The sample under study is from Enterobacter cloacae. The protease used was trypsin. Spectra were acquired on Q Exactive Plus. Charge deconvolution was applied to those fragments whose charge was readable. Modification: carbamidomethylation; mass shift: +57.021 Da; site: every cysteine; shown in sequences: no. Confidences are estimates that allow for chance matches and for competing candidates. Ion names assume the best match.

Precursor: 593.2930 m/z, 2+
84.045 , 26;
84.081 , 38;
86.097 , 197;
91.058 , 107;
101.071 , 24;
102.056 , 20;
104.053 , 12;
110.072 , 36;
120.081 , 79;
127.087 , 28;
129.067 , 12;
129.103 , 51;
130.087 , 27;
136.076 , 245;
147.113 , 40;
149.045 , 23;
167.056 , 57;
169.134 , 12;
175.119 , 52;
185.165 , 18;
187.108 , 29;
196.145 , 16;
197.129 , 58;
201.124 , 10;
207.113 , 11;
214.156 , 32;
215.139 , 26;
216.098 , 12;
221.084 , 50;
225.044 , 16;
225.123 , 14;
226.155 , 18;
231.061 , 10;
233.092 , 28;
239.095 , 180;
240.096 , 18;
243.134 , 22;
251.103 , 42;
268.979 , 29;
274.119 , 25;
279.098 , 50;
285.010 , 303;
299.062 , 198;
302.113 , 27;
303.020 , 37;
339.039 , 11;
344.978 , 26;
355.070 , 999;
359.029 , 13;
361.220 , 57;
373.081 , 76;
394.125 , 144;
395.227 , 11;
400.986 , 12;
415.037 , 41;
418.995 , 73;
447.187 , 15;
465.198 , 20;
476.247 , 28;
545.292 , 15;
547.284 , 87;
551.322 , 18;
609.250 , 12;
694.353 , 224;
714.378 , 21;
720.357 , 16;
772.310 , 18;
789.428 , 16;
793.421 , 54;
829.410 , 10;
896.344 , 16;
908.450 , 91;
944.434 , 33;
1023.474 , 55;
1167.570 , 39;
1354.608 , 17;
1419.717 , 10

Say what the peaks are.
147.113 [y1 +K], 551.322 [y5], 714.378 [y6 +Y], 829.410 [y7 +D], 944.434 [y8 +D], 129.103 [y1-18], 130.087 [y1-17], 225.123 [b2-17], 101.071 [a1], 214.156 [a2], 84.045 [imm Q-17], 84.081 [imm K-17], 86.097 [imm L/I], 120.081 [imm F], 136.076 [imm Y]

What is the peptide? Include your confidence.
1. QIDDYGSFIK, firm, 99%